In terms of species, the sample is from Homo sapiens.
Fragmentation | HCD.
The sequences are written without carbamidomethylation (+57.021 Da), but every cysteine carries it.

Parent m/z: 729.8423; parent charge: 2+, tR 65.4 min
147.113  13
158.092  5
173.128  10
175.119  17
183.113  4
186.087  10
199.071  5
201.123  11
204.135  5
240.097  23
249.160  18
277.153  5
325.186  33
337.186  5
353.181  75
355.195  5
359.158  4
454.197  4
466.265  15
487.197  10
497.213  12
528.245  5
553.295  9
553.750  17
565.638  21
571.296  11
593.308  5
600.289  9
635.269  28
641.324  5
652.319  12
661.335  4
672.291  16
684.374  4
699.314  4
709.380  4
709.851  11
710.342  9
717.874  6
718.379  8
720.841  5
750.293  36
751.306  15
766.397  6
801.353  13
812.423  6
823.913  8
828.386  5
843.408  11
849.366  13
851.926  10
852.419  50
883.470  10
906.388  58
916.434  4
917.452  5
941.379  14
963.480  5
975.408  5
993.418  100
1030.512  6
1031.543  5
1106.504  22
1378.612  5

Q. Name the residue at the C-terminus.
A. Arginine, R.

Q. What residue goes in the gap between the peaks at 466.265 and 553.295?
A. For a gap of 87.030, the match is serine (S), with residue mass 87.032.

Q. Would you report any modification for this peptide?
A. Yep: cyclisation to pyroglutamate on the N-terminus.

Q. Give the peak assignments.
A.
- 175.119: y1
- 635.269: y4
- 750.293: y5
- 849.366: y6
- 906.388: y7
- 993.418: y8
- 497.213: y8++
- 1106.504: y9
- 553.750: y9++
- 240.097: b2
- 353.181: b3
- 466.265: b4
- 553.295: b5
- 709.380: b7
- 158.092: y1-NH3
- 454.197: y3-H2O
- 975.408: y8-H2O
- 325.186: a3
- 720.841: precursor-H2O++
- 173.128: internal-LS-CO
- 183.113: internal-LS-H2O
- 201.123: internal-LS
- 359.158: internal-SGVD

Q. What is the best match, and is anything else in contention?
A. (-17.03)-QQILSGVDYCHR
Posterior probability: 99%

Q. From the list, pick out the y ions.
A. y1, y4, y5, y6, y7, y8 and y9.

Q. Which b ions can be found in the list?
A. b2, b3, b4, b5 and b7.

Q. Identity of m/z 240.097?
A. The ion b2 gives the peak at m/z 240.097; it corresponds to the first 2 residues (QQ), charge 1+.